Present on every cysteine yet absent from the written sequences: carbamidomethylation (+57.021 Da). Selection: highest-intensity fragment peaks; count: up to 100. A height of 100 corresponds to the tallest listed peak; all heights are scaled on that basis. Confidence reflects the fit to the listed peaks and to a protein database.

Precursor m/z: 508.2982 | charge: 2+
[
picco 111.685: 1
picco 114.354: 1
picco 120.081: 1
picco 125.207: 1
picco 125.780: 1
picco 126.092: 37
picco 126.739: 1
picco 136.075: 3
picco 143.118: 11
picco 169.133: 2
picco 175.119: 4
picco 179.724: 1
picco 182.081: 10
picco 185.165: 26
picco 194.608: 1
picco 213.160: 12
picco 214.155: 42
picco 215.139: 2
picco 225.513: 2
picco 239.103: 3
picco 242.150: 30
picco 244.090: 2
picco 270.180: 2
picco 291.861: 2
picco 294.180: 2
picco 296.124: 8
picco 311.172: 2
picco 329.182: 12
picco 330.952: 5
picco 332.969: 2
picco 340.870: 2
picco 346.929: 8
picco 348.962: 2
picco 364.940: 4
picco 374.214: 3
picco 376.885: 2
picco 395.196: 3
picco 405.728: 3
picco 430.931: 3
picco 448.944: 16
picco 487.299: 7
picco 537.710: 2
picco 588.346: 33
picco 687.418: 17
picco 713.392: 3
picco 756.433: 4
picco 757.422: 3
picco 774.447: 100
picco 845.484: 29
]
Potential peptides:
* (+42.01)-KASVTIQAR [moderate, 75%]
* K(+42.01)ASVTIQAR [very weak, 25%]
Positional isomers that this scan does not fully resolve.
Peaks accounted for (top candidate): 143.118 is a1, 175.119 is y1, 214.155 is a2, 215.139 is internal-TI, 242.150 is b2, 311.172 is b3-H2O, 329.182 is b3, 374.214 is y3, 487.299 is y4, 588.346 is y5, 687.418 is y6, 756.433 is y7-H2O, 757.422 is y7-NH3, 774.447 is y7, 845.484 is y8

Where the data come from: Derived from Homo sapiens. Proteolysis was carried out with trypsin. Dissociation method: HCD.